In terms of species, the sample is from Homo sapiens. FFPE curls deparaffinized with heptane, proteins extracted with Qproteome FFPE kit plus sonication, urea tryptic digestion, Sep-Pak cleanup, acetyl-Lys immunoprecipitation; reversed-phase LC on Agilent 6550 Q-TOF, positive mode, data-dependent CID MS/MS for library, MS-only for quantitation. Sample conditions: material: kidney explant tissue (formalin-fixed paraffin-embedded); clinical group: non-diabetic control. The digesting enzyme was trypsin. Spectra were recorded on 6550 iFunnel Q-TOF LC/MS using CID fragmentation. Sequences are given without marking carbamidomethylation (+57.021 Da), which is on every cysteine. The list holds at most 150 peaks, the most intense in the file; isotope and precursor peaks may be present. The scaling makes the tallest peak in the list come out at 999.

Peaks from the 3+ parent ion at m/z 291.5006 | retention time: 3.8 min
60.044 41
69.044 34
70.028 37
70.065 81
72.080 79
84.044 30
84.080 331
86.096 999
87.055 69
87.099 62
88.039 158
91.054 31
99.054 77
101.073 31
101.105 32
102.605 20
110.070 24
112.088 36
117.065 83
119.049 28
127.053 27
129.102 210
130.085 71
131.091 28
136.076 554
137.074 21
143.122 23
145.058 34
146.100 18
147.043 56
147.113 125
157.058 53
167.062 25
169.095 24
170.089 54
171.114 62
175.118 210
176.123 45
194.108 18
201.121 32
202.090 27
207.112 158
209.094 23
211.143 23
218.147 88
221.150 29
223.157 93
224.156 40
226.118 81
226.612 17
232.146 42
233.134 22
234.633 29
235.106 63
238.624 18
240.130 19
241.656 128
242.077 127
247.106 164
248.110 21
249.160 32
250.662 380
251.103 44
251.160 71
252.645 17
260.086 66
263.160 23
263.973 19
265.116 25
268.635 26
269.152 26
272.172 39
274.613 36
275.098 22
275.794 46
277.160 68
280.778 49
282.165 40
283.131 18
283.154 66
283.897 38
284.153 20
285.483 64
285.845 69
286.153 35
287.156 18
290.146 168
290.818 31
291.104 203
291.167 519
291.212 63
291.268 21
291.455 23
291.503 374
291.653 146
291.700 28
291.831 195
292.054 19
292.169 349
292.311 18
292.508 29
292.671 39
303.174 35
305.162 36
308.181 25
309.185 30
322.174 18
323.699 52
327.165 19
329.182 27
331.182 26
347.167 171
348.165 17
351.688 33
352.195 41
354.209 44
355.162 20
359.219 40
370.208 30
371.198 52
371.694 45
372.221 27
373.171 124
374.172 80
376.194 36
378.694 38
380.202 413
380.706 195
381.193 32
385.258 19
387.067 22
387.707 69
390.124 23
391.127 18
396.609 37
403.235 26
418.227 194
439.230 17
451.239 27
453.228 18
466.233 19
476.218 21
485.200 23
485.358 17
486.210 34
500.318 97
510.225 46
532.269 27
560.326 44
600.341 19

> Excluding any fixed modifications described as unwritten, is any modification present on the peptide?
No modifications to list.

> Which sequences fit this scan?
LGSDPQKK
Est. probability: 95%

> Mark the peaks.
147.11 (y(1)), 500.32 (y(4)), 250.66 (y(4)^2), 351.69 (y(6)^2), 380.20 (y(7)^2), 171.11 (b(2)), 373.17 (b(4)), 129.10 (y(1)-18), 130.09 (y(1)-17), 385.26 (y(3)-18), 371.20 (y(7)-18^2), 371.69 (y(7)-17^2), 355.16 (b(4)-18), 242.08 (internal GSD-18), 260.09 (internal GSD), 60.04 (imm S), 70.07 (imm P), 84.04 (imm Q-17), 84.08 (imm K-17), 86.10 (imm L/I), 88.04 (imm D), 87.10 (imm L/I 13C), 380.71 (y(7)^2 13C)

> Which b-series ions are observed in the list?
b2 and b4.

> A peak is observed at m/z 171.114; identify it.
The ion b(2) accounts for m/z 171.114: the first 2 residues (LG), charge 1+.